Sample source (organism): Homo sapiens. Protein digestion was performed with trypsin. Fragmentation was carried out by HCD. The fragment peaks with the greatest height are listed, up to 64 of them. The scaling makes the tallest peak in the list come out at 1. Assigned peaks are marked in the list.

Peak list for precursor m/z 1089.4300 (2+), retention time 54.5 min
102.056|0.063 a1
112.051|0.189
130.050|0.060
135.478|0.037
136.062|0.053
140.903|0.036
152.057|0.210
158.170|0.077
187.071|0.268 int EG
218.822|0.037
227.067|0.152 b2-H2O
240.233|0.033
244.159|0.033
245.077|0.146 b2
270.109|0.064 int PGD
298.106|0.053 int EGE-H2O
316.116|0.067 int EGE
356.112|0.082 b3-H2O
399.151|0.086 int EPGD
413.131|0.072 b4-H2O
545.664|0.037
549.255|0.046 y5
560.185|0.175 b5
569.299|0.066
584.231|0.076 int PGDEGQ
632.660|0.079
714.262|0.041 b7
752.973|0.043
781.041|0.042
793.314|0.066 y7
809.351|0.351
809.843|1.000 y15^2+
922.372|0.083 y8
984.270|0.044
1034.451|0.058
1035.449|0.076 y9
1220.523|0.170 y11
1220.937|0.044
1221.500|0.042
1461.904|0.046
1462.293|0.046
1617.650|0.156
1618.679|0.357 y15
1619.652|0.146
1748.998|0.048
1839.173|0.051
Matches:
* EDEGEPGDEGQLEDEGSQ(deam)EK: good
Mods: deamidation on Q18
Monoisotopic mass: 2176.8404 Da
Share of listed intensity explained: 60%
Cleavages seen: 8 of 19
From protein: Transcription elongation factor A protein-like 3 (TCEAL3, Q969E4)
Location: 49-68
Stretches of unproven order: E1-D2, E3-E5, P6-G7, D8-E9, G10-Q11, D14-E15, G16-K20